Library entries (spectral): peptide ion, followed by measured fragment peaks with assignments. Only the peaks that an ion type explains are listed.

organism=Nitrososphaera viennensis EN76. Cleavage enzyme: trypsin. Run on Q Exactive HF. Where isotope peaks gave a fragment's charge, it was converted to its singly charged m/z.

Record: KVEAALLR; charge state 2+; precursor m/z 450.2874
```
(72.081,8%) imm. V
(84.081,57%) imm. K-NH3
(86.097,60%) imm. L/I
(101.108,7%) a1
(175.119,10%) y1
(211.144,3%) b2-NH3
(228.170,3%) b2
(357.213,1%) b3
(401.287,2%) y3
(441.282,2%) p-H2O^2
(472.323,6%) y4
(543.361,14%) y5
(654.392,2%) y6-H2O
(672.403,49%) y6
(753.460,23%) y7-H2O
(771.472,33%) y7
(899.566,100%) p
```
Match confidence: very strong, 99%

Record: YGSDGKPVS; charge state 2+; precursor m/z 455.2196
```
(70.066,9%) imm. P
(72.081,7%) imm. V
(84.081,11%) imm. K-NH3
(106.050,6%) y1
(136.076,100%) imm. Y
(193.097,11%) a2
(221.092,19%) b2
(302.170,11%) y3
(317.109,4%) internal-GSDG
(487.287,6%) y5
(689.344,9%) y7
(728.353,3%) y8-H2O
(746.367,15%) y8
```
Match confidence: very strong, 99%